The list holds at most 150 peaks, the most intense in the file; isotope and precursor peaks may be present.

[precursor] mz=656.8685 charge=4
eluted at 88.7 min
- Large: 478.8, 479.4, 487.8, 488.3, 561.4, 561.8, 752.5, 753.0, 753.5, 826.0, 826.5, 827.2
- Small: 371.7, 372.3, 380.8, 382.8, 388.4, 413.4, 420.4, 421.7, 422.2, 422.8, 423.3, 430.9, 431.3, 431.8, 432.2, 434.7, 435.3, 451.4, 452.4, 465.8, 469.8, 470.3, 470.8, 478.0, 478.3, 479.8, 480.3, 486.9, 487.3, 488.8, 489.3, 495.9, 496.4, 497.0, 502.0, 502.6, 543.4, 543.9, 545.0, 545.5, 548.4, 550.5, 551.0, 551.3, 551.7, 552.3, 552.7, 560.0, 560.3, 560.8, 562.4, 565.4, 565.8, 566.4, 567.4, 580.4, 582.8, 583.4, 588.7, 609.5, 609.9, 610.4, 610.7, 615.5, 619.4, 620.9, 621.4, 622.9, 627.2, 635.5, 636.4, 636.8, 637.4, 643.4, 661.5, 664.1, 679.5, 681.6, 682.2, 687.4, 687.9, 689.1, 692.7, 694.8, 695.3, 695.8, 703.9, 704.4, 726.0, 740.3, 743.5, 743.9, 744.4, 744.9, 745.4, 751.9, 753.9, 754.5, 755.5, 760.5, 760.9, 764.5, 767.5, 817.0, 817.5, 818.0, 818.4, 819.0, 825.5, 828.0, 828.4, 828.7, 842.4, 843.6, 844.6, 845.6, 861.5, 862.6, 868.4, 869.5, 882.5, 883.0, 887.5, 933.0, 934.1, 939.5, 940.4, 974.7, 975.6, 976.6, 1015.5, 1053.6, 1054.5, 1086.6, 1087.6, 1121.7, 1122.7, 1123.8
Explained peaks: 451.4 [y1], 565.4 [y2], 636.4 [y3], 703.9 [y10^2+], 752.5 [y11^2+], 826.0 [y12^2+], 760.5 [b5], 861.5 [b6], 431.3 [b6^2+], 974.7 [b7], 1121.7 [b8], 843.6 [b6-H2O], 452.4 [y1 iso1], 844.6 [b6-H2O iso1], 862.6 [b6 iso1], 975.6 [b7 iso1], 1122.7 [b8 iso1]
ID: (+304.21)-ATPSVTLFPPSSEELQANK(+304.21)
Confidence in the match: tentative
Competing matches: (+304.21)-ASPTVTLFPPSSEELQANK(+304.21) [tentative]
More than one sequence is compatible with the scan.
Observed mass: 2623.445 Da

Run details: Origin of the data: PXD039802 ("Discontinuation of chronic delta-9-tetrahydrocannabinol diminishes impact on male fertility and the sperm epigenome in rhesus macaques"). Organism: Macaca mulatta. The digesting enzyme was trypsin. Source instrument: Orbitrap Fusion. The fragment scans are low resolution (about ±0.5 m/z).